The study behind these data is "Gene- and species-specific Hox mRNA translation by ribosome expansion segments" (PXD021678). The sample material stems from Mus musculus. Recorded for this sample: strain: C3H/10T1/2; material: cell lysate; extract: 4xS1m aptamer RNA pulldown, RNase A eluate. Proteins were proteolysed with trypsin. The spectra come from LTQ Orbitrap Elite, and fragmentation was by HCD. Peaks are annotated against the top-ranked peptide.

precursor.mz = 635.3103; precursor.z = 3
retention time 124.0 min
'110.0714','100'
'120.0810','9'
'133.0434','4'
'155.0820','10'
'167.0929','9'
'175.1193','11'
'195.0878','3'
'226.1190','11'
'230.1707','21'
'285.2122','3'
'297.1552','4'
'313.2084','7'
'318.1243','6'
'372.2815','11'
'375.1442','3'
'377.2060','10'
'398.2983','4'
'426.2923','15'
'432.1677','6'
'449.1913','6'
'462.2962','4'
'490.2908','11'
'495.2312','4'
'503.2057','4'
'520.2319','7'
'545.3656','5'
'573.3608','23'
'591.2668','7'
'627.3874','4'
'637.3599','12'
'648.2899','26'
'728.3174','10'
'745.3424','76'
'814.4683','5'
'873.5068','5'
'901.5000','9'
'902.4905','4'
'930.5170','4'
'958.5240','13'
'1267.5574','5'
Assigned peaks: y1 175.1193, y4 449.1913, y5 520.2319, y6 591.2668, y7 648.2899, y8 745.3424, y14 1267.5574, b1 377.2060, b2 490.2908, b3 637.3599, y2-NH3 318.1243, y3-NH3 375.1442, y4-NH3 432.1677, y5-NH3 503.2057, y8-NH3 728.3174, b2-CH4SO 426.2923, b3-CH4SO 573.3608, b6-CH4SO 814.4683, b7-CH4SO 901.5000, b8-CH4SO 958.5240, a2 462.2962, int. PG 155.0820, int. GH-CO 167.0929, int. GH 195.0878, int. PGA 226.1190, int. PGAA 297.1552, imm H 110.0714, imm F 120.0810, imm C(cam) 133.0434, intact tag 230.1707
Best hit: [+229.1629]-M[+15.9949]IFPSGSGHPGAAGGC[+57.0215]R
Match confidence: high
Modifications: a TMT 6/10/11-plex tag on the N-terminus, oxidation on M1 and carbamidomethylation on C16; Calculated mass: 1902.9032 Da; Precursor error: +3.1 ppm; Cleavages seen: 9 of 16; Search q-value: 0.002; Protein: RNA binding motif, single stranded interacting protein 1 (Rbms1, E9PZ21); Position in protein: 1-17; Neutral mass: 1902.909 Da; Order not shown by the fragments: P4-H9, G14-C16